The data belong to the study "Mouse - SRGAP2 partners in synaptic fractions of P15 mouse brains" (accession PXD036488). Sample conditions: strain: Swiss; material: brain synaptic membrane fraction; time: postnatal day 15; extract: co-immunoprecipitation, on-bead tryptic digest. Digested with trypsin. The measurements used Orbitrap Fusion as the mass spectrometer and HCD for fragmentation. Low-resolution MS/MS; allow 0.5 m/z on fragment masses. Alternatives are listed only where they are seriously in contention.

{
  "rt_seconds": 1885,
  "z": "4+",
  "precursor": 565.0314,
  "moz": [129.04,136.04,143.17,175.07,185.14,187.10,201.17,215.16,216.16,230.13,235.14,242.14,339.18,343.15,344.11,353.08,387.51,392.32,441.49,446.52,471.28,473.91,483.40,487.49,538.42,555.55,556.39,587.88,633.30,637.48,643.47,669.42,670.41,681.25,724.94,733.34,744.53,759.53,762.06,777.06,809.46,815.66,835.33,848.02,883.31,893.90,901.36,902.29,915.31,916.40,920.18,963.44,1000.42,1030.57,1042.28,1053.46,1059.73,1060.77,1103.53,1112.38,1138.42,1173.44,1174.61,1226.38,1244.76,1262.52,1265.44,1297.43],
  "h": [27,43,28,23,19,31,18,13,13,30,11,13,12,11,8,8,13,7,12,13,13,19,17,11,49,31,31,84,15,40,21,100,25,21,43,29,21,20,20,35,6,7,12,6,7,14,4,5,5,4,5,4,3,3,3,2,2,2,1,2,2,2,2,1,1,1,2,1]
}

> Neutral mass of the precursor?
Using (m/z − 1.00728) × 4, the mass is 2256.096 Da.

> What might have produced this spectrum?
* TQLQSFSQYVENRPEM(+15.99)KR 99%

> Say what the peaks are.
* 669.42 = y10²⁺
* 587.88 = y9²⁺
* 538.42 = y8²⁺
* 136.04 = immonium Y
* 777.06 = y12²⁺
* 230.13 = b2
* 733.34 = y11²⁺
* 175.07 = y1
* 473.91 = y7²⁺
* 893.90 = y14²⁺
* 471.28 = b4
* 343.15 = b3
* 392.32 = y9³⁺
* 902.29 = b8-H2O
* 1042.28 = b17²⁺

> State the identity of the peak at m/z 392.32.
The ion observed at m/z 392.32 is y9³⁺. It represents the last 9 residues (VENRPEMKR), charge 3+.

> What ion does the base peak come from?
The annotation at m/z 669.42 is y10²⁺, which stands for the last 10 residues (YVENRPEMKR), charge 2+.

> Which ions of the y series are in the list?
y1, y7, y8, y9, y10, y11, y12 and y14.